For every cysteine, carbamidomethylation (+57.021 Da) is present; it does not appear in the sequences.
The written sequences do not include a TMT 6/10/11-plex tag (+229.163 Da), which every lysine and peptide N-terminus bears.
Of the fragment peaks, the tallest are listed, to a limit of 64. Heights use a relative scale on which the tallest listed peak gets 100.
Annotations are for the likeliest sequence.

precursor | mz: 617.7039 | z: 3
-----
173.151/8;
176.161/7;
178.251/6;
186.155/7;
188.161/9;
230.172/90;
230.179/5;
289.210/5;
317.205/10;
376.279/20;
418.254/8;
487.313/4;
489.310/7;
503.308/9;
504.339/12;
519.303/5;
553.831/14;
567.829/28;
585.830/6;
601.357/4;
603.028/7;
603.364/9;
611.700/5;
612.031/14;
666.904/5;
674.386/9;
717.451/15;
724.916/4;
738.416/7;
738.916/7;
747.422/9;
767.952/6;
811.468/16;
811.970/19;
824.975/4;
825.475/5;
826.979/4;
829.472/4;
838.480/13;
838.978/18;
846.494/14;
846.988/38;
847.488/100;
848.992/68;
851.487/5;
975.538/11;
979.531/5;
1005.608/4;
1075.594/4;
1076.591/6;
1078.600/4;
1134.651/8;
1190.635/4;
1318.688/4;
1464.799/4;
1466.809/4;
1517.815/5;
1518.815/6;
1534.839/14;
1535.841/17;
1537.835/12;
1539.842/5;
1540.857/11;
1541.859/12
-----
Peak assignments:
cleaved tag: 230.172
a1: 289.210
b1: 317.205
y1: 376.279
b2: 418.254
y2-NH3: 487.313
b5^2+: 503.308
y2: 504.339
b3: 519.303
b6^2+: 567.829
y3-NH3: 601.357
prec-H2O^3+: 611.700
prec-NH3^3+: 612.031
y7^2+: 666.904
b8^2+: 674.386
y4: 717.451
b9^2+: 738.416
b9^2+ iso1: 738.916
y9^2+: 767.952
y5-NH3: 829.472
y5: 846.494
y6: 975.538
b5: 1005.608
b6: 1134.651
Best hit: STTKEEVNQK 0.99
Mods: only the fixed ones
Elemental formula: C71[13C]12H142N17[15N]3O26
Theoretical neutral mass: 1850.0718 Da
Precursor mass error: +9.8 ppm
Matched intensity: 38%
Bonds covered: 8 of 9
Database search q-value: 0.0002
Measured neutral mass: 1850.090 Da
Order not fixed by the main ion series: V7-N8

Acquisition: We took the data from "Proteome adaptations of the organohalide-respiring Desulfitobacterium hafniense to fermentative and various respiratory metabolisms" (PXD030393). The sample was sourced from Desulfitobacterium hafniense DCB-2. The enzyme used for digestion was trypsin. Run on Orbitrap Fusion Lumos, fragmented with HCD.